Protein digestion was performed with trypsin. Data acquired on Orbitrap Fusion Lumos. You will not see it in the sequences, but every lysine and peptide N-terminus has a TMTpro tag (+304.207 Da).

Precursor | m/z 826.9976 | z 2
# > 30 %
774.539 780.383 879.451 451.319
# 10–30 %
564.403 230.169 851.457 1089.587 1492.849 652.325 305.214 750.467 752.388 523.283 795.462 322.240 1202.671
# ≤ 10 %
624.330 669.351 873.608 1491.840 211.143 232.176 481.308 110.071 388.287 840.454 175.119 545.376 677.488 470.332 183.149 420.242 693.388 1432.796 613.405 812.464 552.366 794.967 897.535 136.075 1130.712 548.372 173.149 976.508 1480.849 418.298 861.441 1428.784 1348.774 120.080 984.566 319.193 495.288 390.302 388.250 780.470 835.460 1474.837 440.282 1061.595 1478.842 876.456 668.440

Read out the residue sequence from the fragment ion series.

Precursor m/z = 826.9976, charge = 2+, neutral mass = 1651.981 Da.

y series (read from the C-terminus; start 19.018, water plus a proton):
y1 451.319: +432.301 = K(+304.21)
y2 564.403: +113.084 = L/I
y3 677.488: +113.085 = L/I
y4 774.539: +97.051 = P
y5 873.608: +99.069 = V
y7 1130.712: +257.104 = a gap consistent with A + W, or E + Q
From the last y ion to the intact peptide (MH+): 522.28 = a gap consistent with A + M(+15.99), or M + S, after taking off the terminal +304.21

Series: b; read from: N-terminus; start: a proton (1.007):
b(n) 523.283: +522.276 = a gap consistent with A + M(+15.99), or M + S, after taking off the terminal +304.21
b(n) 652.325: +129.042 = E
b(n) 780.383: +128.058 = Q
b(n) 879.451: +99.068 = V
b(n) 976.508: +97.057 = P
b(n) 1089.587: +113.079 = L/I
b(n) 1202.671: +113.084 = L/I
Subtracting water and the last b ion from MH+: 432.31 = K(+304.21)

These steps get as far as <522.276>EQVPLLK, leaving the gaps open. I and L are not distinguished.

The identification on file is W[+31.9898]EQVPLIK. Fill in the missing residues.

- [+304.2071]-W[+31.9898]: calculated 522.276, observed 522.276
Calculated mass 1651.979 Da; observed 1651.981 Da.

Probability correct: 90%
Labelled peaks:
451.319  y1
564.403  y2
677.488  y3
774.539  y4
873.608  y5
1130.712  y7
523.283  b1
652.325  b2
780.383  b3
879.451  b4
976.508  b5
1089.587  b6
1202.671  b7
861.441  b4-H2O
495.288  a1
624.330  a2
752.388  a3
851.457  a4
1061.595  a6
183.149  internal PL-CO
211.143  internal PL
305.214  tag ion